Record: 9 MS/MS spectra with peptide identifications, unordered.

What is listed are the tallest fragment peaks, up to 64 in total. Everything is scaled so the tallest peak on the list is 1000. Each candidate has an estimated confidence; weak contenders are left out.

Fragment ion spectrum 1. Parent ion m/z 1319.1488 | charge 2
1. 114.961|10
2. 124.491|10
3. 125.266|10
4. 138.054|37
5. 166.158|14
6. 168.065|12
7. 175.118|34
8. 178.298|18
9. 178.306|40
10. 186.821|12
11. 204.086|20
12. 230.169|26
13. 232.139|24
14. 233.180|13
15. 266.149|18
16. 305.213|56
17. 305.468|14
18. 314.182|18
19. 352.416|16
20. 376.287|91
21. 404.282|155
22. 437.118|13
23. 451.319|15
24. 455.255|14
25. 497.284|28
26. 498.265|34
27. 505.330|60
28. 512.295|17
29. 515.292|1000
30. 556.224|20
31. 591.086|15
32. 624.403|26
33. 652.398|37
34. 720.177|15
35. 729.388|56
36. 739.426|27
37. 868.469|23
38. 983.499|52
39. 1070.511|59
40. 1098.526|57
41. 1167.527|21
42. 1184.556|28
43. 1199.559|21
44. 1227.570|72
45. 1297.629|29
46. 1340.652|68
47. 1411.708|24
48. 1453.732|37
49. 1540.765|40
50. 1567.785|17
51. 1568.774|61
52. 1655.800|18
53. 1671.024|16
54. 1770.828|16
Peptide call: [TMTpro]-VTFSEDDEIINPEDVDPSVGR, secure, 99%
From protein: Nuclear inhibitor of protein phosphatase 1 (Ppp1r8, Q8R3G1)
Fragment matches:
175.118,y1
232.139,y2
305.213,whole tag
314.182,y3-NH3
376.287,a1
404.282,b1
497.284,y5-H2O
498.265,y5-NH3
505.330,b2
515.292,y5
556.224,int(PEDVD)
624.403,a3
652.398,b3
729.388,y7
739.426,b4
868.469,b5
983.499,b6
1070.511,y10
1098.526,b7
1167.527,y11-NH3
1184.556,y11
1227.570,b8
1297.629,y12
1340.652,b9
1453.732,b10
1567.785,b11

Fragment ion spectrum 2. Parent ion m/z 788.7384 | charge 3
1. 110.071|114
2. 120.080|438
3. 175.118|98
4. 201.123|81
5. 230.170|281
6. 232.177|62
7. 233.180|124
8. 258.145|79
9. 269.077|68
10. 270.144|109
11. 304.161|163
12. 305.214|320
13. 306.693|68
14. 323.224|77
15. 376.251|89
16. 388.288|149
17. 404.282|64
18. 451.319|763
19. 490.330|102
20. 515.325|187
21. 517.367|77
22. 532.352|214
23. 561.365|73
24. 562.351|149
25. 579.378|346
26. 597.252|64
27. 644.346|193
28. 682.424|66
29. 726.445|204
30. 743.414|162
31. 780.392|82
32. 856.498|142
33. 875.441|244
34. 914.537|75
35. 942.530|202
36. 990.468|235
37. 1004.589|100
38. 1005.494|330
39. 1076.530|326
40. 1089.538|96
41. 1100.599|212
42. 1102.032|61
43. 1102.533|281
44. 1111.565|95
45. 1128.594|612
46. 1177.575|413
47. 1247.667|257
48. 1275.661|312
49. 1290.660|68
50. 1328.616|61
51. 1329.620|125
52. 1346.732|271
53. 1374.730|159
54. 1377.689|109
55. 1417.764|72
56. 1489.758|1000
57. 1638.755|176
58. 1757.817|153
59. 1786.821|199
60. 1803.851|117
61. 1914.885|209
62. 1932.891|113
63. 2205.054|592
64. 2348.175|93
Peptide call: [+304.2071]-ARPPSEGEFVDC[+45.9877]FQK[+304.2071], probable, 90%
From protein: Epidermal growth factor receptor kinase substrate 8-like protein 2 (Eps8l2, Q99K30)
Fragment matches:
120.080,imm F
305.214,whole tag
306.693,b3-NH3 2+
376.251,b1
451.319,y1
515.325,b2-NH3
532.352,b2
561.365,y2-H2O
562.351,y2-NH3
579.378,y2
597.252,int(PPSEGE)
875.441,y4
914.537,a6
942.530,b6
990.468,y5
1089.538,y6
1100.599,a8
1111.565,b8-NH3
1128.594,b8
1247.667,a9
1275.661,b9
1346.732,a10
1374.730,b10
1489.758,b11
1638.755,b12

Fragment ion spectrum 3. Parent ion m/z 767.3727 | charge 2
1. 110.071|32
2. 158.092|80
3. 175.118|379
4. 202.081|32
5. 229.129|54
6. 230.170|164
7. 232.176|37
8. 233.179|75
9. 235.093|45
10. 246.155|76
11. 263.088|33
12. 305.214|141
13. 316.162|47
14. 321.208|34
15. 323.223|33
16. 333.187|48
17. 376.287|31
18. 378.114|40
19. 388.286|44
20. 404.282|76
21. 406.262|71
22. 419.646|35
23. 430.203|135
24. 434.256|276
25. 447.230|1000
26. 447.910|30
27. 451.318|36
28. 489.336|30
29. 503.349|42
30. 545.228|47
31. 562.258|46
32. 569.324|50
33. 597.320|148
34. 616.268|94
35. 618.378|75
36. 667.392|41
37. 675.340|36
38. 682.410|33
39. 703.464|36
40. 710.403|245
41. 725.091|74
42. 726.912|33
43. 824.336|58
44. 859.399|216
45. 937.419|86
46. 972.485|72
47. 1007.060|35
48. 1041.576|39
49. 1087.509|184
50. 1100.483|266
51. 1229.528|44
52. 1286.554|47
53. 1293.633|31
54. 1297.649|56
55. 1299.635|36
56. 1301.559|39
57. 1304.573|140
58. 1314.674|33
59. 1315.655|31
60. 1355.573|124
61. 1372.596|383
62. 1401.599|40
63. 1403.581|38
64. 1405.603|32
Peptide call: [+304.2071]-EYLC[+45.9877]LDNSAR, probable, 90%
From protein: Cell surface hyaluronidase (Cemip2, Q5FWI3)
Fragment matches:
158.092,y1-NH3
175.118,y1
202.081,int(NS)
229.129,y2-NH3
235.093,int(LC[+45.9877]-CO)
246.155,y2
263.088,int(LC[+45.9877])
305.214,whole tag
316.162,y3-NH3
333.187,y3
378.114,int(C[+45.9877]LD)
406.262,a1
430.203,y4-NH3
434.256,b1
447.230,y4
545.228,y5-NH3
562.258,y5
569.324,a2
597.320,b2
675.340,y6
682.410,a3
710.403,b3
824.336,y7
859.399,b4
937.419,y8
972.485,b5
1087.509,b6
1100.483,y9

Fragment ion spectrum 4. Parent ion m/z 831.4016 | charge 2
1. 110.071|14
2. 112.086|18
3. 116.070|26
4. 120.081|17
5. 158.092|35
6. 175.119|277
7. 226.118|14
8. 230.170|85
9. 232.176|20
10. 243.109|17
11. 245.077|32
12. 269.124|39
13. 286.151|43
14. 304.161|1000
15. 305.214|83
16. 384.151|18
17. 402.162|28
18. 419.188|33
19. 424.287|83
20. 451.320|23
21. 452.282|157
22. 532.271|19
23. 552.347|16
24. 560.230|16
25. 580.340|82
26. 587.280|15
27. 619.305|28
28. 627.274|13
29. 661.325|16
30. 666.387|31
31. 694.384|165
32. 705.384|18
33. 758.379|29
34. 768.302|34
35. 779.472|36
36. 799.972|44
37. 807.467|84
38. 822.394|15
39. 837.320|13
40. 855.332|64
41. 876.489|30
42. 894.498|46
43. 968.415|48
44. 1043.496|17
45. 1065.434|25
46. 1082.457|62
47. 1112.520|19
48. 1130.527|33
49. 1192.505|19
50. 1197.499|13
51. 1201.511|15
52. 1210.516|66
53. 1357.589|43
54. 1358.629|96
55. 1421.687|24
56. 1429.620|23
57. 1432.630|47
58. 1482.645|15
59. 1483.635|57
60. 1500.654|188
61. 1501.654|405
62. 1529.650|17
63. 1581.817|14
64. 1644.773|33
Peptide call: [+304.2071]-FQNLSC[+45.9877]SLDER, probable, 90%
From protein: Microtubule-actin cross-linking factor 1, isoforms 1/2/3/4 (Macf1, Q9QXZ0)
Fragment matches:
112.086,imm R-NH3
120.081,imm F
158.092,y1-NH3
175.119,y1
243.109,int(QN)
245.077,int(DE)
286.151,y2-H2O
304.161,y2
305.214,whole tag
402.162,y3-NH3
419.188,y3
424.287,a1
452.282,b1
532.271,y4
552.347,a2
580.340,b2
619.305,y5
666.387,a3
694.384,b3
768.302,y6
779.472,a4
807.467,b4
822.394,precursor-H2O 2+
837.320,y7-H2O
855.332,y7
876.489,b5-H2O
894.498,b5
968.415,y8
1043.496,b6
1065.434,y9-NH3
1082.457,y9
1112.520,b7-H2O
1130.527,b7
1192.505,y10-H2O
1210.516,y10
1358.629,b9

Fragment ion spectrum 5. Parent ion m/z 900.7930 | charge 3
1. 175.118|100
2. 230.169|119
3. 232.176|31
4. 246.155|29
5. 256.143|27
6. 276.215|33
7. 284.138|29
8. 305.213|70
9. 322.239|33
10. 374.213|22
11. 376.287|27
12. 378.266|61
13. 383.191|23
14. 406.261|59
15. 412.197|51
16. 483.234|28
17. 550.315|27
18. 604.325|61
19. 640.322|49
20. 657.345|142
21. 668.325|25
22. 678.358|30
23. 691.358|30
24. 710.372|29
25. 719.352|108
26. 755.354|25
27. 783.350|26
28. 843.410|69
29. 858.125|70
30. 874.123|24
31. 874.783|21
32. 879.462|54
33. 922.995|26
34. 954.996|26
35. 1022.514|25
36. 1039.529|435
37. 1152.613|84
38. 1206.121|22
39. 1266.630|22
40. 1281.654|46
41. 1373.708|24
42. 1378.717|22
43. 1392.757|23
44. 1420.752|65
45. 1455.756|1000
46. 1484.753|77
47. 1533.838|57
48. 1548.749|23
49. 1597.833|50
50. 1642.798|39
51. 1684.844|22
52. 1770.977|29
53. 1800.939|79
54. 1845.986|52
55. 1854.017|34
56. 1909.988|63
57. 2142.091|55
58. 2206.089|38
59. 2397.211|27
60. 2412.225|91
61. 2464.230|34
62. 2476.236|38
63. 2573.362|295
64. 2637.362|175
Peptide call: [TMTpro]-TM[Oxidation]DDM[Oxidation]GK[TMTpro]EIPVDAPWQAR, secure, 99%
From protein: Amine oxidase [flavin-containing] A (Maoa, Q64133)
Fragment matches:
175.118,y1
246.155,y2
305.213,whole tag
374.213,y3
378.266,a1
383.191,int(PVDA)
406.261,b1
412.197,int(PWQ)
483.234,int(APWQ)
604.325,b3-CH4SO
640.322,a3
657.345,y5
668.325,b3
719.352,b4-CH4SO
755.354,a4
783.350,b4
843.410,y7
879.462,precursor-CH4SO 3+
1022.514,b13 2+
1039.529,y9
1152.613,y10
1281.654,y11
1484.753,b8-CH4SO
1548.749,b8
1597.833,b9-CH4SO
1770.977,y13
1854.017,y14-CH4SO

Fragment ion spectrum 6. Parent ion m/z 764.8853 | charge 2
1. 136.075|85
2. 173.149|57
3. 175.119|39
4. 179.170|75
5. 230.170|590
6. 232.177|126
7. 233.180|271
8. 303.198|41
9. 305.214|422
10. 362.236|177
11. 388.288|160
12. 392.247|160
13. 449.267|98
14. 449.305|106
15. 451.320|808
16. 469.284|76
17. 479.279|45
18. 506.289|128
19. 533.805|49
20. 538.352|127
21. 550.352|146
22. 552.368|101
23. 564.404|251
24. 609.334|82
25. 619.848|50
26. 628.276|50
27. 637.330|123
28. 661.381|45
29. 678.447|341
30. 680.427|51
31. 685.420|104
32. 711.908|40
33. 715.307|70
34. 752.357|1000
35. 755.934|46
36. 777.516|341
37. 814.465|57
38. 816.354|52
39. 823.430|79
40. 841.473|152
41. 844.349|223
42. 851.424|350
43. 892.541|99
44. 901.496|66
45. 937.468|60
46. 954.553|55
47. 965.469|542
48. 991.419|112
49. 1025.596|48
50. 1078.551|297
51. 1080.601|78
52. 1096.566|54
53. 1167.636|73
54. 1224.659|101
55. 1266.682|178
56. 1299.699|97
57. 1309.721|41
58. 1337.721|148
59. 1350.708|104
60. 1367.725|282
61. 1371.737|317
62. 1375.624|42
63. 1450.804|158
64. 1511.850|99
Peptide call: [+304.2071]-SSC[+45.9877]SEFSK[+304.2071], probable, 90%
From protein: Dedicator of cytokinesis protein 7 (Dock7, Q8R1A4)
Fragment matches:
305.214,whole tag
392.247,b1
451.320,y1
479.279,b2
538.352,y2
628.276,b3
685.420,y3
715.307,b4
814.465,y4
816.354,a5
844.349,b5
901.496,y5
991.419,b6

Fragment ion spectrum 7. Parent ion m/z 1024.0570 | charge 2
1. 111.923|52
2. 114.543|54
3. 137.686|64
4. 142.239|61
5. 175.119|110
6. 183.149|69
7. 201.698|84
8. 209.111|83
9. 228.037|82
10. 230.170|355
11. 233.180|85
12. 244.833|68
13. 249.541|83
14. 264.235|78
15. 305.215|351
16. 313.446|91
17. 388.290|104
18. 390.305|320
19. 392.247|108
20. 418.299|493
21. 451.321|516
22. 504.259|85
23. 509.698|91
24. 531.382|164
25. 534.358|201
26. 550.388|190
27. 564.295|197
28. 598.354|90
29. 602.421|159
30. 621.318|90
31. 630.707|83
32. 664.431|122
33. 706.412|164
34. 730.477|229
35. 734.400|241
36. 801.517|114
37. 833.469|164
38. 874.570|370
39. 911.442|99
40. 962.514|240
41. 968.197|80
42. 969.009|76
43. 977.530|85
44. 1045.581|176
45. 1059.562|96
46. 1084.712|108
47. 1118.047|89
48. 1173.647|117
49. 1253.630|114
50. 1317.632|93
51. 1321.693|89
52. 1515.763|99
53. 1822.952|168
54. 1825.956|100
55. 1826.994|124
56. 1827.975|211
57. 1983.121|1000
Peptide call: [TMTpro]-LLAQAEDFEQM[Oxidation]K[TMTpro], secure, 99%
From protein: V-type proton ATPase subunit d 2 (Atp6v0d2, Q80SY3)
Fragment matches:
305.215,whole tag
390.305,a1
418.299,b1
451.321,y1
531.382,b2
534.358,y2-CH4SO
598.354,y2
602.421,b3
730.477,b4
801.517,b5
1045.581,b7
1253.630,y8-CH4SO
1317.632,y8
1321.693,b9

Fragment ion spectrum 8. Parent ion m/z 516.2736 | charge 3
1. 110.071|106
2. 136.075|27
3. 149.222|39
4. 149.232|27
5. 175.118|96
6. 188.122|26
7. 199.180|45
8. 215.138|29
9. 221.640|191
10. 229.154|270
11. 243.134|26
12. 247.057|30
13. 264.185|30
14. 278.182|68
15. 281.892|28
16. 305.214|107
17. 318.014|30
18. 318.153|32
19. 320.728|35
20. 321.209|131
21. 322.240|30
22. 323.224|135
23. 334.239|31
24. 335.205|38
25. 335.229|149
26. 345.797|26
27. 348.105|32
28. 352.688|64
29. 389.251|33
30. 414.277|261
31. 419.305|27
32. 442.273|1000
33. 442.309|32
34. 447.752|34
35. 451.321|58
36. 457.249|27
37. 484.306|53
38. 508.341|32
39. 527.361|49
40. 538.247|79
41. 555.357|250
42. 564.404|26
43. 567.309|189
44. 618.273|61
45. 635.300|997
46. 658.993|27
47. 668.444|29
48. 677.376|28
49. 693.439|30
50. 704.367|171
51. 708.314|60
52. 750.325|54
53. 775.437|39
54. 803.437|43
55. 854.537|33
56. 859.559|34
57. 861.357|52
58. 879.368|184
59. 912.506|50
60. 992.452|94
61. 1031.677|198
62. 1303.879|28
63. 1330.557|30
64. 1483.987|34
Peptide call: [+304.2071]-HIIEDPC[+45.9877]TLR, probable, 90%
From protein: E3 ubiquitin-protein ligase HUWE1 (Huwe1, Q7TMY8)
Fragment matches:
110.071,imm H
175.118,y1
215.138,int(TL)
221.640,b1 2+
243.134,int(IE)
247.057,int(PC[+45.9877])
278.182,b2 2+
305.214,whole tag
318.153,y5 2+
348.105,int(PC[+45.9877]T)
389.251,y3
414.277,a1
442.273,b1
447.752,b5-H2O 2+
527.361,a2
538.247,y4
555.357,b2
618.273,y5-NH3
635.300,y5
668.444,b3
750.325,y6
861.357,y7-H2O
879.368,y7
912.506,b5
992.452,y8

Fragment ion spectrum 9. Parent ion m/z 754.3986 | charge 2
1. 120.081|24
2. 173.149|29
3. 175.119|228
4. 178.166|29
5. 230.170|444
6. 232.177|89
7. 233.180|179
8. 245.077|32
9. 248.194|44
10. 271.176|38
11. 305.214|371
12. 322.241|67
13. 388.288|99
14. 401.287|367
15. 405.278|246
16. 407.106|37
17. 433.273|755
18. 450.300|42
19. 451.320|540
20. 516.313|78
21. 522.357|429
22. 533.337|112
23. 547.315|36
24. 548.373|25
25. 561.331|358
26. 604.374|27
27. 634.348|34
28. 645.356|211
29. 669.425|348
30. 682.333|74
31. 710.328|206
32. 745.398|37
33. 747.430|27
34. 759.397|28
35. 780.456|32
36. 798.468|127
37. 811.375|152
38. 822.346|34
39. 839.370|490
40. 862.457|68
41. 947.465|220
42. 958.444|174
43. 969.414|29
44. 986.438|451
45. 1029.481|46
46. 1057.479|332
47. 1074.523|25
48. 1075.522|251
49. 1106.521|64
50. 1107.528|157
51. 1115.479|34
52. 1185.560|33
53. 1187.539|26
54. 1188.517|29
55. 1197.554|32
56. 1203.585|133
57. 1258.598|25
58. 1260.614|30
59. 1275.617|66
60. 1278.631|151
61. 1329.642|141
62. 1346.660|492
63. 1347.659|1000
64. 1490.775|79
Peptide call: [+304.2071]-QQC[+45.9877]EFAK[+304.2071], probable, 90%
From protein: Adaptin ear-binding coat-associated protein 2 (Necap2, Q9D1J1)
Fragment matches:
120.081,imm F
305.214,whole tag
405.278,a1
407.106,int(QC[+45.9877]E)
433.273,b1
451.320,y1
522.357,y2
533.337,a2
561.331,b2
669.425,y3
682.333,a3
710.328,b3
745.398,precursor-H2O 2+
780.456,y4-H2O
798.468,y4
811.375,a4
822.346,b4-NH3
839.370,b4
947.465,y5
958.444,a5
969.414,b5-NH3
986.438,b5
1029.481,a6
1057.479,b6
1075.522,y6

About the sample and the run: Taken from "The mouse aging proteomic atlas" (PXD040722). organism=Mus musculus. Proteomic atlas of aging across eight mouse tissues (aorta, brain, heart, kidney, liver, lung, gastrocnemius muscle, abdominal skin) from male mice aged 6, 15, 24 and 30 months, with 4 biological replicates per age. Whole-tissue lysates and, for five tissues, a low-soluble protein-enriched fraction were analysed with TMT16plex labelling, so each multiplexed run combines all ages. Tissue pulverised in liquid nitrogen; whole-tissue lysate in Laemmli buffer or low-soluble fraction after SDS/water washes; S-Trap trypsin digestion, TMT16plex labelling, high-pH RP fractionation; nano-LC C18 on Orbitrap Fusion Lumos, positive DDA. Digestion: trypsin. The instrument used was Orbitrap Fusion Lumos.